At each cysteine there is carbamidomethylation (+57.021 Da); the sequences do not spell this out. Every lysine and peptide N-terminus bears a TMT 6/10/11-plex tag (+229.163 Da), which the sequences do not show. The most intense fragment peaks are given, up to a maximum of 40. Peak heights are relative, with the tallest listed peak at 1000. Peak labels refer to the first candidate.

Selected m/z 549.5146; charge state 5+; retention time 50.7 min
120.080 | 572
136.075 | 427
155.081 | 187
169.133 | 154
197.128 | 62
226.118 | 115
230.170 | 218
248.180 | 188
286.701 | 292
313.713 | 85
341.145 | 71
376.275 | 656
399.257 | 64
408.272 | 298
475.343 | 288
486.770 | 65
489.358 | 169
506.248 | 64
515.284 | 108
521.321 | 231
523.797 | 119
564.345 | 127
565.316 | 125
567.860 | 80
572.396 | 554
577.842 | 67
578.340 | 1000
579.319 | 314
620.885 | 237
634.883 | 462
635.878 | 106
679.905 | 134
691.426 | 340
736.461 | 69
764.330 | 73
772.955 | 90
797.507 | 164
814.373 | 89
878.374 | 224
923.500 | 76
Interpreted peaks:
376.28 y1+
475.34 y2+
572.40 y3+
286.70 y3++
797.51 y6+
399.26 y6++
408.27 b3++
521.32 b5++
578.34 b6++
634.88 b7++
691.43 b8++
772.96 b9++
923.50 b12++
155.08 int PG
169.13 int PV-CO
197.13 int PV
226.12 int PGA
341.15 int PEN
136.08 imm. Y
230.17 intact tag
First choice: DLKPENILYADDTPGAPVK
Match probability: 99%
Formula: C116[13C]12H206N25[15N]3O37; Theoretical neutral mass: 2742.5412 Da; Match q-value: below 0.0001; Source protein: Ribosomal protein S6 kinase alpha-4 (RPS6KA4, O75676); Position in protein: 530-548; Protein's organism: Homo sapiens; Neutral mass: 2742.537 Da

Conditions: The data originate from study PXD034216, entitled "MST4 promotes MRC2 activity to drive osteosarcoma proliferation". The sample under study is from Homo sapiens. Recorded for this sample: strain: SaOS-2; material: osteosarcoma cells; tmt mix: MST4 overexpression and empty vector control, three replicates each. Protein cleavage by trypsin. Instrument and fragmentation method: Orbitrap Fusion, HCD.